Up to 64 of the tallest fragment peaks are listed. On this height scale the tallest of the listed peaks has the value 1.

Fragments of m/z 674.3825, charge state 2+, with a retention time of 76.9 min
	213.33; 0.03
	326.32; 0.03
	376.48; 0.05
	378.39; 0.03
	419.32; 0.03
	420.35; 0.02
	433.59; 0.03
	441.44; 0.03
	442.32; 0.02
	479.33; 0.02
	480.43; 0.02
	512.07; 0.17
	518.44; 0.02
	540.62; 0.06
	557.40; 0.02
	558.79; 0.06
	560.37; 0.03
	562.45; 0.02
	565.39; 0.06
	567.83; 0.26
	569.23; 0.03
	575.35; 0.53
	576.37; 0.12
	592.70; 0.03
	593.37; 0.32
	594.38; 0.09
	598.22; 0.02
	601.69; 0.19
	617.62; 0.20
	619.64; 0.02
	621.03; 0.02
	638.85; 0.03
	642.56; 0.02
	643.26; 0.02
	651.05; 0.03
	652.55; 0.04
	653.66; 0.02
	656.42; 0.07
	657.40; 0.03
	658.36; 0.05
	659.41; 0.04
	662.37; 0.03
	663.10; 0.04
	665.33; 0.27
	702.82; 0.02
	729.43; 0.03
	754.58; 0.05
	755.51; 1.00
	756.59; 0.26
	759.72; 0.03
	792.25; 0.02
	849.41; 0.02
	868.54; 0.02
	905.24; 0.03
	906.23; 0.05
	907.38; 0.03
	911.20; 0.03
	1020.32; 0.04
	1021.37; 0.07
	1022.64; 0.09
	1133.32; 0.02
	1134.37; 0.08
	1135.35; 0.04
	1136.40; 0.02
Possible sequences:
* GGPGGPGLPGPAGK(tmt) - 99%
Modifications: a TMT 6/10/11-plex tag on K14 | Elemental formula: C57[13C]4H99N16[15N]O17 | Calculated mass: 1346.7509 Da | Precursor mass error: -0.4 ppm | Share of listed intensity explained: 67% | Cleavages seen: 7 of 13 | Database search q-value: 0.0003 | Protein: Collagen alpha-1(III) chain (Col3a1, P08121) | Protein positions: 596-609 | Neutral mass: 1346.750 Da
Annotation: 326.32 [b_5], 376.48 [y_1], 480.43 [b_7], 512.07 [y_9(2+)], 565.39 [a_8], 575.35 [b_8-H2O], 576.37 [b_8-H2O+i], 593.37 [b_8], 594.38 [b_8+i], 601.69 [y_4], 617.62 [y_12(2+)], 658.36 [y_5], 662.37 [a_9], 665.33 [parent-H2O(2+)], 729.43 [b_10-H2O], 755.51 [y_6], 756.59 [y_6+i], 1022.64 [y_9]

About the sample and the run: The sample originates from Mus musculus. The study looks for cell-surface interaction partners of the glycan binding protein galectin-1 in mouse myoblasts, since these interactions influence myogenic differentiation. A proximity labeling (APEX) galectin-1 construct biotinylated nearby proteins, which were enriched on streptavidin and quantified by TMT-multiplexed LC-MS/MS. Sample details: strain: C2C12; material: myoblast cells; treatment: APEX-galectin-1 proximity labeling; extract: streptavidin enrichment of biotinylated proteins. Digest: trypsin. The instrument in this experiment was Orbitrap Fusion; ions were fragmented by CID. The fragment scans are low resolution (about ±0.5 m/z).